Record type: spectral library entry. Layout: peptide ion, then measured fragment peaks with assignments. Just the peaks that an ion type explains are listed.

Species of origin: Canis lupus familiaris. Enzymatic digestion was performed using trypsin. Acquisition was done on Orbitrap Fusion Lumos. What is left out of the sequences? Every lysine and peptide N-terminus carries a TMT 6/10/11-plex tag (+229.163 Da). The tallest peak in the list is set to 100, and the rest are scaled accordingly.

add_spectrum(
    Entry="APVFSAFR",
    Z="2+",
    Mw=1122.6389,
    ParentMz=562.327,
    mz_values=[120.0806,158.0921,175.1187,230.1701,273.2122,301.2074,305.1610,344.1968,376.1982,431.2315,469.3356,480.2566,497.3290,502.2665,553.3229,616.4026,627.3276,644.3983,713.4194,726.3903,731.4296,774.4728,784.4579,802.4660,805.4341,806.4220,823.4479,949.5258],
    intensity_values=[36,13,41,100,43,57,15,12,5,6,7,7,27,4,6,6,9,26,14,8,31,10,7,25,4,13,93,7],
    label=["immonium F","y1-NH3","y1","cleaved tag","a1","b1","y2-NH3","internal PVF","y3-NH3","internal PVFS","a3","y4","b3","internal PVFSA","precursor-H2O^2+","a4","y5","b4","b5-H2O","y6","b5","a6","b6-H2O","b6","y7-H2O","y7-NH3","y7","b7"]
)
Probability correct: 0.99

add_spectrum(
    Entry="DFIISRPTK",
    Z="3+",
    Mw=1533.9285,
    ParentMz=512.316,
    mz_values=[230.1703,287.6919,345.1967,376.2760,464.2700,465.8002,477.3241,492.2660,522.3412,574.3765,577.3539,605.3500,718.4348,800.4799,913.5681,944.5407,961.5674,1190.7471],
    intensity_values=[82,12,23,41,11,10,19,39,10,100,14,75,31,17,10,9,25,38],
    label=["cleaved tag","y3^2+","b1","y1","a2","y6^2+","y2","b2","y7^2+","y3","a3","b3","b4","y5-NH3","y6-NH3","b6-NH3","b6","y8"]
)
Probability correct: 0.99

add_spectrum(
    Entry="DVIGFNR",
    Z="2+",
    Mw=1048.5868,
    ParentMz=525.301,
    mz_values=[112.0868,120.0805,175.1186,177.1018,205.0971,213.1593,230.1701,272.1355,345.1973,416.2715,419.2047,444.2661,476.2246,493.2524,516.2940,516.7895,529.3557,557.3497,589.3080,606.3381,614.3721,688.3798,705.4058,733.4452,761.4406,875.4788],
    intensity_values=[8,25,51,7,7,5,60,30,63,18,5,65,11,22,13,29,11,41,8,21,100,6,97,21,37,14],
    label=["immonium R-NH3","immonium F","y1","internal GF-CO","internal GF","internal VI","cleaved tag","y2-NH3","b1","a2","y3-NH3","b2","y4-NH3","y4","precursor-H2O^2+","precursor-NH3^2+","a3","b3","y5-NH3","y5","b4","y6-NH3","y6","a5","b5","b6"]
)
Probability correct: 0.99

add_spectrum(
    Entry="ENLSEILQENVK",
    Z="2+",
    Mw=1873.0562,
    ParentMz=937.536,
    mz_values=[230.1702,258.1070,359.2132,376.2757,473.2566,475.3434,586.3409,589.3892,673.3697,802.4167,846.4897,915.5011,959.5782,1028.5846,1156.6433,1285.6836,1399.7273],
    intensity_values=[100,13,24,66,48,30,34,37,23,85,23,76,37,39,24,26,24],
    label=["cleaved tag","internal QE","b1","y1","b2","y2","b3","y3","b4","b5","y5","b6","y6","b7","b8","b9","b10"]
)
Probability correct: 0.99

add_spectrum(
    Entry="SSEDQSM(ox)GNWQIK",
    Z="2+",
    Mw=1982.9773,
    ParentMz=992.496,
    mz_values=[159.0913,230.1702,317.2022,376.2398,376.2759,404.2348,489.3591,505.2813,533.2748,617.4187,620.3113,630.2932,648.3046,748.3645,776.3636,803.4972,835.4030,863.3930,946.4261,1057.6017,1117.4984],
    intensity_values=[9,100,34,11,85,14,36,15,11,25,12,13,93,10,27,16,19,21,14,12,27],
    label=["immonium W","cleaved tag","b1","a2","y1","b2","y2","a3","b3","y3","a4","b4-H2O","b4","a5","b5","y4","a6","b6","b7-CH4SO","y7-CH4SO","b9-CH4SO"]
)
Probability correct: 0.99

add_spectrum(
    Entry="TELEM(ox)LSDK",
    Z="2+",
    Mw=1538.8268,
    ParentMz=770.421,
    mz_values=[230.1700,303.2228,331.2177,376.2757,432.2647,460.2609,491.3018,573.3443,578.3352,674.3917,691.4189,702.3888,774.4581,785.4254,849.4303,898.5032,903.5016,985.5440,1016.5862,1100.5699,1145.6266],
    intensity_values=[100,10,17,88,12,49,13,25,25,19,21,49,23,24,7,7,16,7,16,41,15],
    label=["cleaved tag","a1","b1","y1","a2","b2","y2","b3","y3","y4-NH3","y4","b4","y5-CH4SO","b5-CH4SO","b5","b6-CH4SO","y6-CH4SO","b7-CH4SO","y7-CH4SO","b8-CH4SO","y8-CH4SO"]
)
Probability correct: 0.99